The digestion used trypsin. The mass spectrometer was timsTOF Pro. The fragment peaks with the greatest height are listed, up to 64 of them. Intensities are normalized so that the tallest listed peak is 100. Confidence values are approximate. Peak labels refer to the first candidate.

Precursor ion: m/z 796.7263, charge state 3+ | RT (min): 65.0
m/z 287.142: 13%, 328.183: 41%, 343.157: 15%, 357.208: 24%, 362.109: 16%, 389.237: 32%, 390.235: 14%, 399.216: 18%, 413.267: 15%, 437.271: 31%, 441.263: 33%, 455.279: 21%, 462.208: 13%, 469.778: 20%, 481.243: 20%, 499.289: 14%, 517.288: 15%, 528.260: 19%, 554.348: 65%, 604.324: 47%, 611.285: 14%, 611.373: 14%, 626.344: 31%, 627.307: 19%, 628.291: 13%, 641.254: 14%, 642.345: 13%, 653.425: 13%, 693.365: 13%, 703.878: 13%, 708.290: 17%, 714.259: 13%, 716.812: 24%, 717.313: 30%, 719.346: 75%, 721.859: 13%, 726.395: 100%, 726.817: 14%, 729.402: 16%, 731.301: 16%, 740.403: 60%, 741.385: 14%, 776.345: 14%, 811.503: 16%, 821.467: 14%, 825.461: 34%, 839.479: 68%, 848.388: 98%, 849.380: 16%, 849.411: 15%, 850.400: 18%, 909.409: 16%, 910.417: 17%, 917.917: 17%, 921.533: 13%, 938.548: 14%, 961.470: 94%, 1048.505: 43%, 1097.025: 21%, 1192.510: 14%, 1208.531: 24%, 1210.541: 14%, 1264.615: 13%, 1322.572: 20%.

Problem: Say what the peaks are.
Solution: 389.237 = y3, 517.288 = y4, 604.324 = y5, 719.346 = y6, 848.388 = y7, 961.470 = y8, 481.243 = y8 2+, 1048.505 = y9, 1208.531 = y10, 1322.572 = y11, 917.917 = y16 2+, 328.183 = b3, 441.263 = b4, 554.348 = b5, 611.373 = b6, 726.395 = b7, 839.479 = b8, 938.548 = b9, 499.289 = y4-H2O, 716.812 = y12-H2O 2+, 717.313 = y12-NH3 2+, 909.409 = y16-NH3 2+, 821.467 = b8-H2O, 362.109 = internal NC[Carbamidomethyl]S, 399.216 = internal LLGD, 455.279 = internal VELL

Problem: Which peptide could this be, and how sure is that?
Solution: VVELLGDIVQNC[Carbamidomethyl]SLEDSQIEK
Estimated confidence: 99%
Could also be: n/a

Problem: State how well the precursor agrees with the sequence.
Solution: The computed m/z is 796.7369; the error is therefore -13.4 ppm.

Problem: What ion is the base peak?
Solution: The m/z 726.395 peak is b7, meaning the first 7 residues (VVELLGD), charge 1+.

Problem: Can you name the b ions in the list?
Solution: b3, b4, b5, b6, b7, b8 and b9.

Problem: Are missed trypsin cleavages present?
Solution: Missed cleavages: none.